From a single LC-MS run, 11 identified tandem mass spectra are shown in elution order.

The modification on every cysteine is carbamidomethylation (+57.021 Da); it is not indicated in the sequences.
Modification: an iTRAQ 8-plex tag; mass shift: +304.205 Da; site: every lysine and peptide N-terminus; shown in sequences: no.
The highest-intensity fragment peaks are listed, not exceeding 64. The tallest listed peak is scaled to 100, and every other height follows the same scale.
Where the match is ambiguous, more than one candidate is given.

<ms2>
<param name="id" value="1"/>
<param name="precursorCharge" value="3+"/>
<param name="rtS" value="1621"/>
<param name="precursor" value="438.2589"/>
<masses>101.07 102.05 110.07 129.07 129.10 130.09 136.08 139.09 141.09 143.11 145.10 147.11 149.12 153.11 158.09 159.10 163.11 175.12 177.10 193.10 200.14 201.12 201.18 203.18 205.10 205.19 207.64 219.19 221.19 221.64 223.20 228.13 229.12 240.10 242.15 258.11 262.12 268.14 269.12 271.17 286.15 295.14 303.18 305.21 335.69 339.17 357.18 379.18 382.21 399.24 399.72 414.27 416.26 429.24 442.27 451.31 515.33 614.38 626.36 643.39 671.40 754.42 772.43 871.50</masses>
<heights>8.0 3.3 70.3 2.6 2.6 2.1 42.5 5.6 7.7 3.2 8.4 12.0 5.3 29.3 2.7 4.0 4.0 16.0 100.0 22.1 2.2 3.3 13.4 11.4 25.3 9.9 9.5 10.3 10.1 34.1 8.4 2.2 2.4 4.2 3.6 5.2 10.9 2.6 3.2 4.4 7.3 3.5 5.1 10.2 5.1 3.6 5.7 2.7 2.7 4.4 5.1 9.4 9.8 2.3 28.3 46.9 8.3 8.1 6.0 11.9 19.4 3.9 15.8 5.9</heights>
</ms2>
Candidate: HVEQVLQR
How sure: 99%
Modified residues: only the fixed ones
Chemical formula: C50[13C]7H97N18[15N]O16
Intensity explained: 36%
Source protein: Tyrosine-protein phosphatase non-receptor type 23 (PTPN23, A0A452E193)
Peak labels:
101.07 → immonium Q
102.05 → immonium E
110.07 → immonium H
158.09 → y1-NH3
175.12 → y1
221.64 → b1++
271.17 → b2++
286.15 → y2-NH3
303.18 → y2
335.69 → b3++
339.17 → internal VEQ-H2O
357.18 → internal VEQ
399.24 → y3-NH3
399.72 → b4++
414.27 → a1
416.26 → y3
442.27 → b1
515.33 → y4
626.36 → y5-NH3
643.39 → y5
754.42 → y6-H2O
772.43 → y6
871.50 → y7

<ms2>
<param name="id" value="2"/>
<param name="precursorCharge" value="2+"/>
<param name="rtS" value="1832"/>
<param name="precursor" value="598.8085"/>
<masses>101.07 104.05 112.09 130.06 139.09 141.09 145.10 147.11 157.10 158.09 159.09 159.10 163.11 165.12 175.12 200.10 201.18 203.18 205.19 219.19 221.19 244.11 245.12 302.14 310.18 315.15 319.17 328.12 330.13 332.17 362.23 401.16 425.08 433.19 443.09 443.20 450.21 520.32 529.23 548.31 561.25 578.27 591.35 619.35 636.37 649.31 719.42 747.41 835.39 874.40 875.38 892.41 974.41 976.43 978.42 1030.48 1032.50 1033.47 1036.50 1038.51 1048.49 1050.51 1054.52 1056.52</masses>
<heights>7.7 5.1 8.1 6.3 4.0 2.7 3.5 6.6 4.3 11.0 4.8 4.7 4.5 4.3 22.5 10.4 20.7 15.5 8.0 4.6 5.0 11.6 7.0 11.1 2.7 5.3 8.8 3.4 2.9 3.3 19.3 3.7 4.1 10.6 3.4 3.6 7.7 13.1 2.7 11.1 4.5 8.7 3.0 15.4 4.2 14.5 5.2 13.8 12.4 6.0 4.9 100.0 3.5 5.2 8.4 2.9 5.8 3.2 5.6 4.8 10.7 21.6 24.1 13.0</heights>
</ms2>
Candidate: GWAQMGSR
How sure: 99%
Modified residues: only the fixed ones
Chemical formula: C44[13C]7H81N16[15N]O14S
Intensity explained: 37%
Peak labels:
101.07 → immonium Q
104.05 → immonium M
112.09 → immonium R-NH3
158.09 → y1-NH3
159.09 → immonium W
175.12 → y1
245.12 → y2-NH3
302.14 → y3-NH3
319.17 → y3
362.23 → b1
433.19 → y4-NH3
450.21 → y4
520.32 → a2
548.31 → b2
561.25 → y5-NH3
578.27 → y5
591.35 → a3
619.35 → b3
649.31 → y6
719.42 → a4
747.41 → b4
835.39 → y7

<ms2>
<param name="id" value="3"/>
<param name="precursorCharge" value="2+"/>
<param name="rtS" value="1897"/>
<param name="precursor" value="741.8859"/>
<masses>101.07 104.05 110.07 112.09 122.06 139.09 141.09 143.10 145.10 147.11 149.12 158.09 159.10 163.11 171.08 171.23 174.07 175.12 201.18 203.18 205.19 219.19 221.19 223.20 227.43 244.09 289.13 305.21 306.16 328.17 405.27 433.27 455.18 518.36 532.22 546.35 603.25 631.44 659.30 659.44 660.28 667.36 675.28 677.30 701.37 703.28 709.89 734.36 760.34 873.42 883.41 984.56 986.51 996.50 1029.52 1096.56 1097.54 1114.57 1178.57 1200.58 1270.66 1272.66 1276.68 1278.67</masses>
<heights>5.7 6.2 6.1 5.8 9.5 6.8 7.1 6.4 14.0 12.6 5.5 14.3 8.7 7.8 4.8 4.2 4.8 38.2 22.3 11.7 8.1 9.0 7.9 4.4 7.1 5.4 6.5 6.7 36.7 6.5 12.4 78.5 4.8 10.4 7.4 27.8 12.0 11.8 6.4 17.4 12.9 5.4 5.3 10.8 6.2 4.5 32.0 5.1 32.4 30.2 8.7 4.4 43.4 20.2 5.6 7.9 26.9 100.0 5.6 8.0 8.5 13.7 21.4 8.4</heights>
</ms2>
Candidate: QLIM(+15.99)QNEMR
How sure: 99%
Modified residues: oxidation on M4
Chemical formula: C54[13C]7H107N18[15N]O19S2
Intensity explained: 48%
Source protein: Plasminogen receptor with a C-terminal lysine (PLGRKT, A0A8C2S2G2)
Peak labels:
101.07 → immonium Q
104.05 → immonium M
112.09 → immonium R-NH3
158.09 → y1-NH3
175.12 → y1
289.13 → y2-NH3
306.16 → y2
405.27 → a1
433.27 → b1
518.36 → a2
532.22 → y4-NH3
546.35 → b2
631.44 → a3
659.44 → b3
660.28 → y5-NH3
677.30 → y5
709.89 → prec-CH4SO++
760.34 → y6-CH4SO
873.42 → y7-CH4SO
986.51 → y8-CH4SO

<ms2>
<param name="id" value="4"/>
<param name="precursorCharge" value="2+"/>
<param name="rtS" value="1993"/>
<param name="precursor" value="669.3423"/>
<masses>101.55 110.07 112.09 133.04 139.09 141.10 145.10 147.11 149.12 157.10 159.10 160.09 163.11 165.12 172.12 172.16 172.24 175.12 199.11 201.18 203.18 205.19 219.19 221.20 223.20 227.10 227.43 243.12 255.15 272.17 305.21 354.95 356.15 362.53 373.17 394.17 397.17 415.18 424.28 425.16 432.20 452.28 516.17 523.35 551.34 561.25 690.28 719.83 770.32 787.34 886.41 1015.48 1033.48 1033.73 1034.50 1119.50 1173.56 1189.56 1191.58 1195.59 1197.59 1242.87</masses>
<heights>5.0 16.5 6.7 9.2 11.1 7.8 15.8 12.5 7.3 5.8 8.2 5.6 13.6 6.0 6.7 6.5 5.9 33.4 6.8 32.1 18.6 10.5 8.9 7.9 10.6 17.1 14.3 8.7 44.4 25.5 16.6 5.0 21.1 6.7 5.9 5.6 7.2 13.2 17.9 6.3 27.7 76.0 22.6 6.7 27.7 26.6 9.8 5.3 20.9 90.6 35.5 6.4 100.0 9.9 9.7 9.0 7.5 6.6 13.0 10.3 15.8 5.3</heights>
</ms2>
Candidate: FVPEECPR
How sure: 99%
Modified residues: only the fixed ones
Chemical formula: C52[13C]7H92N15[15N]O17S
Intensity explained: 54%
Peak labels:
112.09 → immonium R-NH3
133.04 → immonium C(cam)
175.12 → y1
199.11 → internal PE-CO
227.10 → internal PE
255.15 → y2-NH3
272.17 → y2
305.21 → cleaved tag
356.15 → internal PEE
394.17 → y6++
415.18 → y3-NH3
424.28 → a1
432.20 → y3
452.28 → b1
516.17 → internal PEEC
523.35 → a2
551.34 → b2
561.25 → y4
690.28 → y5
770.32 → y6-NH3
787.34 → y6
886.41 → y7

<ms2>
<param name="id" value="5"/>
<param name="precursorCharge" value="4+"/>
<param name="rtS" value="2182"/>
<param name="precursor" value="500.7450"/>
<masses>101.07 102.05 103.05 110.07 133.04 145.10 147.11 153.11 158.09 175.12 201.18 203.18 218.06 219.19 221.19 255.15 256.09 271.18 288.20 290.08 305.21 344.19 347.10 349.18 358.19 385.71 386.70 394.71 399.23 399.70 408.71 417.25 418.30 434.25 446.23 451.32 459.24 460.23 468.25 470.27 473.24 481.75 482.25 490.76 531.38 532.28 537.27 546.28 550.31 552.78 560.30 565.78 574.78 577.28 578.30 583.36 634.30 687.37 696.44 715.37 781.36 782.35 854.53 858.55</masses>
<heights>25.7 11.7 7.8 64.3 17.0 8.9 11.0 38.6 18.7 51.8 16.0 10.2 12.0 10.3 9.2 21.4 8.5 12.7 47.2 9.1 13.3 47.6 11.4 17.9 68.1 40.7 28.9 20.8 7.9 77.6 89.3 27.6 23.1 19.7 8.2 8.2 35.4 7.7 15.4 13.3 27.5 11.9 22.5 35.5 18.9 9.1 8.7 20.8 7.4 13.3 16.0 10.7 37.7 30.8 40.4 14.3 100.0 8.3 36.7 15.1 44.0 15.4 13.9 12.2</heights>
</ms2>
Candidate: EGSHTFQGAFGCELR
How sure: 99%
Modified residues: only the fixed ones
Chemical formula: C79[13C]7H130N25[15N]O27S
Intensity explained: 63%
Peak labels:
101.07 → immonium Q
102.05 → immonium E
110.07 → immonium H
133.04 → immonium C(cam)
158.09 → y1-NH3
175.12 → y1
218.06 → internal GC
271.18 → y2-NH3
288.20 → y2
290.08 → internal CE
347.10 → internal GCE
349.18 → b4-H2O++
358.19 → b4++
399.23 → y3-H2O
399.70 → b5-H2O++
408.71 → b5++
417.25 → y3
434.25 → b1
473.24 → b6-H2O++
482.25 → b6++
537.27 → b7-H2O++
546.28 → b7++
550.31 → a3
560.30 → b3-H2O
565.78 → b8-H2O++
574.78 → b8++
577.28 → y4
578.30 → b3
634.30 → y5
687.37 → a4
715.37 → b4
781.36 → y6

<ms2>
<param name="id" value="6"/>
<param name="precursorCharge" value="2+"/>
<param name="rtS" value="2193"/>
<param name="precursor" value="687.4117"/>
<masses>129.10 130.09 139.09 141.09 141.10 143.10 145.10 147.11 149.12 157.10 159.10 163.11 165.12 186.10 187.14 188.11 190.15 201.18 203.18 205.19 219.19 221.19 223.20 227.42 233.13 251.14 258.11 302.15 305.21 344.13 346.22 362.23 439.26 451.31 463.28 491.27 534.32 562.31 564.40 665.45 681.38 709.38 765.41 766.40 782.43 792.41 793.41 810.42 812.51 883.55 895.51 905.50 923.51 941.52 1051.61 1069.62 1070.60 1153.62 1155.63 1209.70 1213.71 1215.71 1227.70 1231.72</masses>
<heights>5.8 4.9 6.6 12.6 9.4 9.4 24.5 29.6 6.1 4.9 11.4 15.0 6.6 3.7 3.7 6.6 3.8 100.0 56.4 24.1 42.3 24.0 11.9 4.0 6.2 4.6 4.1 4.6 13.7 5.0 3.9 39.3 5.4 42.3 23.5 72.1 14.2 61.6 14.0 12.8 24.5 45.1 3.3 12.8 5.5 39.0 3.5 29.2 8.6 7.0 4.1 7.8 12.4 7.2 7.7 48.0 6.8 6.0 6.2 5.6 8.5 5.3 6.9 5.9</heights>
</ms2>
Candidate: GEAFTLK
How sure: 99%
Modified residues: only the fixed ones
Chemical formula: C49[13C]14H104N14[15N]2O17
Intensity explained: 44%
Peak labels:
305.21 → cleaved tag
362.23 → b1
451.31 → y1
463.28 → a2
491.27 → b2
534.32 → a3
562.31 → b3
564.40 → y2
665.45 → y3
681.38 → a4
709.38 → b4
782.43 → a5
792.41 → b5-H2O
810.42 → b5
812.51 → y4
883.55 → y5
895.51 → a6
905.50 → b6-H2O
923.51 → b6

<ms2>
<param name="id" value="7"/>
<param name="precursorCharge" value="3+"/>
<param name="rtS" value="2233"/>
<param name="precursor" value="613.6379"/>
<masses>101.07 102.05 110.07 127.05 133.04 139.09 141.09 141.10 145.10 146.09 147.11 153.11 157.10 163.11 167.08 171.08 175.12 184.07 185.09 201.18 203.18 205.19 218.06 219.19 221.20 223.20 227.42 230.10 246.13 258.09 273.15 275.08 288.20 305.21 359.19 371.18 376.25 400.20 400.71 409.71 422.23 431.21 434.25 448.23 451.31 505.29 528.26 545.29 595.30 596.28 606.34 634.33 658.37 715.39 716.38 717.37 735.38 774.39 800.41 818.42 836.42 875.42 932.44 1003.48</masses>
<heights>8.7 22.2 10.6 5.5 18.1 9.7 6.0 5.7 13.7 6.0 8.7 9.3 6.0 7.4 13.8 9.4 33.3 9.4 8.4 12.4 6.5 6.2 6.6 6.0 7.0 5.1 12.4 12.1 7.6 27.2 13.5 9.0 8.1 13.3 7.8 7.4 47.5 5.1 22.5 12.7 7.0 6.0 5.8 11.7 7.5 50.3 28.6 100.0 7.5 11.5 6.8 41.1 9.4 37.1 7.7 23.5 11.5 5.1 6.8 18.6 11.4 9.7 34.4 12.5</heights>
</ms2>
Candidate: AEETTAGCGLPCLR
How sure: 99%
Modified residues: only the fixed ones
Chemical formula: C68[13C]7H127N22[15N]O26S2
Intensity explained: 65%
Peak labels:
102.05 → immonium E
133.04 → immonium C(cam)
175.12 → y1
218.06 → internal GC
230.10 → internal PC-CO
258.09 → internal PC
273.15 → y4++
275.08 → internal GCG
288.20 → y2
376.25 → b1
431.21 → y3-NH3
448.23 → y3
505.29 → b2
528.26 → y4-NH3
545.29 → y4
606.34 → a3
634.33 → b3
658.37 → y5
715.39 → y6
717.37 → b4-H2O
735.38 → b4
818.42 → b5-H2O
836.42 → b5
875.42 → y7
932.44 → y8
1003.48 → y9

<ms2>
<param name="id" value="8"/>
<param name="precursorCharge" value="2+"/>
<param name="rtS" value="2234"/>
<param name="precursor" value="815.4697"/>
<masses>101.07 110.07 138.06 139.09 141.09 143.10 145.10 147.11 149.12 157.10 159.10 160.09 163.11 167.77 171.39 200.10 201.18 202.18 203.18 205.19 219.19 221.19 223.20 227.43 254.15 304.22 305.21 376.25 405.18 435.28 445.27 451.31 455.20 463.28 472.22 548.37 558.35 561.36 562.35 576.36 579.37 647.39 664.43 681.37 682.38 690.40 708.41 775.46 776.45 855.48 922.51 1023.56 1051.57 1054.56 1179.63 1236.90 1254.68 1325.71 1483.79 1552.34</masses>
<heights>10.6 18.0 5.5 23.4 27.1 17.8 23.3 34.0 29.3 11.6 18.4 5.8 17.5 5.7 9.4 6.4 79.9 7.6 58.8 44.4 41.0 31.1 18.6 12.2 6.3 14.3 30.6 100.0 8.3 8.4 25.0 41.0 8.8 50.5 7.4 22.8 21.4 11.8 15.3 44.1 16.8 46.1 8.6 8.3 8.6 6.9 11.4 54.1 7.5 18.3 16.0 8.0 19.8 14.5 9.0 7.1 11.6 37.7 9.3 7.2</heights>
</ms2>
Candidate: ASLAQFEQK
How sure: 99%
Modified residues: only the fixed ones
Chemical formula: C59[13C]14H120N18[15N]2O21
Intensity explained: 47%
Peak labels:
101.07 → immonium Q
305.21 → cleaved tag
376.25 → b1
435.28 → a2
445.27 → b2-H2O
451.31 → y1
463.28 → b2
548.37 → a3
558.35 → b3-H2O
561.36 → y2-H2O
562.35 → y2-NH3
576.36 → b3
579.37 → y2
647.39 → b4
690.40 → y3-H2O
708.41 → y3
775.46 → b5
855.48 → y4
922.51 → b6
1023.56 → a7
1051.57 → b7
1054.56 → y6
1179.63 → b8
1254.68 → y8

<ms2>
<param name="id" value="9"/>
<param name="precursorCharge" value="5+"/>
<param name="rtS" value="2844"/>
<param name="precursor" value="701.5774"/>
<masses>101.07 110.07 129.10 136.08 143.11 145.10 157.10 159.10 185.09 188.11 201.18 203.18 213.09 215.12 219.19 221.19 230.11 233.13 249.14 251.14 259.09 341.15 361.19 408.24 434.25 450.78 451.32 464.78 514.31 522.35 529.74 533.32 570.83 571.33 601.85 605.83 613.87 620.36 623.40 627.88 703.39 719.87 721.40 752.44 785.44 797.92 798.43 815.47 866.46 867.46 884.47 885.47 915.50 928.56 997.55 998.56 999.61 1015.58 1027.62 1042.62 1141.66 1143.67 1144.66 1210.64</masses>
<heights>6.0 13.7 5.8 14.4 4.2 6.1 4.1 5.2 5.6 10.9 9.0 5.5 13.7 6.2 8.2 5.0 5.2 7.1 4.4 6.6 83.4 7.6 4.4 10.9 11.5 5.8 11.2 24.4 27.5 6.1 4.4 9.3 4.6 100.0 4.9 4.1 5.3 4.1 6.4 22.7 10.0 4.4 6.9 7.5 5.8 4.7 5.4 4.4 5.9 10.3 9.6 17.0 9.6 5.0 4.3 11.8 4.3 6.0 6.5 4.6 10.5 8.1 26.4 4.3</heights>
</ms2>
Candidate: RPQELVNLLSDPDQGVEVTGHYETAK
How sure: 99%
Modified residues: only the fixed ones
Chemical formula: C139[13C]14H247N41[15N]2O50
Intensity explained: 50%
Peak labels:
101.07 → immonium Q
110.07 → immonium H
129.10 → internal GV-CO
136.08 → immonium Y
157.10 → internal GV
185.09 → internal DP-CO
213.09 → internal DP
341.15 → internal PDQ
408.24 → b4++
451.32 → y1
464.78 → b5++
514.31 → b6++
522.35 → y2
571.33 → b7++
605.83 → y8++
623.40 → y3
627.88 → b8++
719.87 → y10++
752.44 → y4
785.44 → b11++
797.92 → y12++
798.43 → y12++ 13C
815.47 → b4
915.50 → y5
928.56 → b5
1027.62 → b6
1141.66 → b7
1210.64 → y8

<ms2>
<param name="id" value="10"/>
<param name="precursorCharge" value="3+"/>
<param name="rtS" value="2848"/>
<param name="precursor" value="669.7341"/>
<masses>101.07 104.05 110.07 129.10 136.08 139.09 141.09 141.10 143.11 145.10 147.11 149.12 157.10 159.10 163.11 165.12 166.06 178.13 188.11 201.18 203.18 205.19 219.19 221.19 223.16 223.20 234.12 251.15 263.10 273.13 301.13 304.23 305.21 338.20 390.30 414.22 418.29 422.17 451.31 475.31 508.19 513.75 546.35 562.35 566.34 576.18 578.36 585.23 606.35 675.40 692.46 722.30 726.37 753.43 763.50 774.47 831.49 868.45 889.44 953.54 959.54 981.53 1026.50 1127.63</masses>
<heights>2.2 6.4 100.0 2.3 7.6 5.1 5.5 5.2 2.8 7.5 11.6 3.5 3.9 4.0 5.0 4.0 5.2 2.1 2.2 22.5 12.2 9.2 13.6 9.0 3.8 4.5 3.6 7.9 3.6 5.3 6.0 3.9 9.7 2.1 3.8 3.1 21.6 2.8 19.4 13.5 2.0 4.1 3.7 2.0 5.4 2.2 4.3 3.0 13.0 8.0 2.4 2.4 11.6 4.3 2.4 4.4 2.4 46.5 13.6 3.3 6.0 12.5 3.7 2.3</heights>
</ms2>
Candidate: LQEVGQVSVALQK
How sure: 90%
Modified residues: only the fixed ones
Chemical formula: C75[13C]14H155N23[15N]2O26
Intensity explained: 17%
Peak labels:
101.07 → immonium Q
305.21 → cleaved tag
390.30 → a1
418.29 → b1
451.31 → y1
546.35 → b2
562.35 → y2-NH3
675.40 → b3
692.46 → y3
763.50 → y4
774.47 → b4
831.49 → b5
959.54 → b6
1127.63 → b8-H2O

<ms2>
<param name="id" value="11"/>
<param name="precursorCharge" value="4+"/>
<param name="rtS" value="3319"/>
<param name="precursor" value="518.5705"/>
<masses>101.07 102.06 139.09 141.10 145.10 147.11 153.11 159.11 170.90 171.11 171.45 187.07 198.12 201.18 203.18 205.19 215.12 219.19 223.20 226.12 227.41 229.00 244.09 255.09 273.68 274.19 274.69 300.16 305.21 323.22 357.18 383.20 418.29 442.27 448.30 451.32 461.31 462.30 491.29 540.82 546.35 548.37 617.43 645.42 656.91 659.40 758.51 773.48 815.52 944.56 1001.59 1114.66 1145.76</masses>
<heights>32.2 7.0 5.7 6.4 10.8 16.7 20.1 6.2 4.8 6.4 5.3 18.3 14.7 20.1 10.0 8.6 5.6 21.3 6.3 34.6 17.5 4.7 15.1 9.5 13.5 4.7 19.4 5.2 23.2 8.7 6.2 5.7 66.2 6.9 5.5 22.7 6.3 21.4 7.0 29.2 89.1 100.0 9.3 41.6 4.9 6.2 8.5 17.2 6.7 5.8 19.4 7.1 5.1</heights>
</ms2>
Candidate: LQVLGEGLLAPQPK
How sure: 99%
Modified residues: only the fixed ones
Chemical formula: C81[13C]14H163N23[15N]2O25
Intensity explained: 65%
Peak labels:
101.07 → immonium Q
102.06 → immonium E
171.11 → internal LG
187.07 → internal GE
198.12 → internal PQ-CO
226.12 → internal PQ
244.09 → internal GEG
274.69 → y2++
305.21 → cleaved tag
357.18 → internal LGEG
418.29 → b1
451.32 → y1
546.35 → b2
548.37 → y2
617.43 → a3
645.42 → b3
659.40 → y3-NH3
758.51 → b4
773.48 → y4
815.52 → b5
944.56 → b6
1001.59 → b7
1114.66 → b8

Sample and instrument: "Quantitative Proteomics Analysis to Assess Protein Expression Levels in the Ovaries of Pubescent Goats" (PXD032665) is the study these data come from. The sample under study is from Capra hircus. The study compares ovarian protein abundance between prepubertal and pubertal goats of an indigenous breed to find proteins linked to puberty onset. Left ovaries from three prepubertal and three pubertal goats were labelled with iTRAQ, pooled and analysed together by LC-MS/MS. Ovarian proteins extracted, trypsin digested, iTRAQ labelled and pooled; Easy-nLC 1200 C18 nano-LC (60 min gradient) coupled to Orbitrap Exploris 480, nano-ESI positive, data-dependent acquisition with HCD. The sample: strain: Anhui white goat; material: ovary; itraq mix: prepubertal and pubertal ovaries. The protease here was trypsin.